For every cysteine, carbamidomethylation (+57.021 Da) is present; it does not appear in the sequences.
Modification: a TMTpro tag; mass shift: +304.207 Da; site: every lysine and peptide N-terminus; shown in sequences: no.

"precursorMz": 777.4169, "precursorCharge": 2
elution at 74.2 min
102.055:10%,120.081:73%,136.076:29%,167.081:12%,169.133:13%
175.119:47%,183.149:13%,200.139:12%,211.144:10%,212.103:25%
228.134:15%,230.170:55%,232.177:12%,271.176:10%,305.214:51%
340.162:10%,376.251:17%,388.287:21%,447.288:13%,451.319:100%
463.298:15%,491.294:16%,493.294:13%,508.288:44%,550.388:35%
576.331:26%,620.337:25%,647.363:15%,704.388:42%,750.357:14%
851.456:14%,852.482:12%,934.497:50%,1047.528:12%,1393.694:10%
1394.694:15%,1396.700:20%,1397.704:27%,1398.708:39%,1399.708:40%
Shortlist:
* WEPTVEGYLR 0.90
Formula: C66[13C]7H109N15[15N]2O20; Mass error: -1.1 ppm; Intensity explained: 29%; Backbone bonds with an ion: 4 of 9; Observed mass: 1552.819 Da; Stretches of unproven order: P3-E6, G7-L9
Assigned peaks:
102.055,E immonium
136.076,Y immonium
175.119,y1
271.176,y2-NH3
305.214,tag ion
463.298,a1
491.294,b1
508.288,y4
620.337,b2
934.497,y8

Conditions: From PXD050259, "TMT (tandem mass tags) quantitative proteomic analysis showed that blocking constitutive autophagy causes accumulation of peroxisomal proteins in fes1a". The sample derives from Arabidopsis thaliana. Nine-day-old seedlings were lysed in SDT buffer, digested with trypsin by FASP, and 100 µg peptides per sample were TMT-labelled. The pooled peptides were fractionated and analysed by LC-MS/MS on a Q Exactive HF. Conditions of this sample: material: seedlings; medium: MS solid medium. Proteolysis was carried out with trypsin. Fragmentation was carried out by HCD, with Q Exactive HF as the instrument.